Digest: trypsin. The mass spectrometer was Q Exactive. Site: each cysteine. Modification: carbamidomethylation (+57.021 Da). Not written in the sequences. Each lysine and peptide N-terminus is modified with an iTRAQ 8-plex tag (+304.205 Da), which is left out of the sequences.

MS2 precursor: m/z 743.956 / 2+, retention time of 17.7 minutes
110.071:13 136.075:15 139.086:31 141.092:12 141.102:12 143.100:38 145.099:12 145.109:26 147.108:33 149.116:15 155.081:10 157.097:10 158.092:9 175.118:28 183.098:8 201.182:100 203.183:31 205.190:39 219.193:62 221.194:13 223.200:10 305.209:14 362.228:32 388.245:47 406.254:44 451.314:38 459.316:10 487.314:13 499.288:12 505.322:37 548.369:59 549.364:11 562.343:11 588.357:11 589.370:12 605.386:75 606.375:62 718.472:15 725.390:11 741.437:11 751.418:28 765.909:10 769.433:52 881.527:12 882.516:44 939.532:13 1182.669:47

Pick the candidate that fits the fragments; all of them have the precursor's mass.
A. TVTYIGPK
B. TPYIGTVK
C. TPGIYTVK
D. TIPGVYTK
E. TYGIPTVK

Answer: A, TVTYIGPK. Matched b and y ions per candidate: 11 for A, 2 for B, 2 for C, 2 for D and 2 for E.

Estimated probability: 0.99
Peaks accounted for: y3 (605.386) | b3 (606.375) | y2 (548.369) | b4 (769.433) | b1 (406.254) | b5 (882.516) | y1 (451.314) | b2 (505.322) | b4-H2O (751.418) | imm(Y) (136.075) | y4 (718.472) | intact tag (305.209) | b2-H2O (487.314) | b6 (939.532) | y5 (881.527) | b3-H2O (588.357) | a4 (741.437) | int GP (155.081)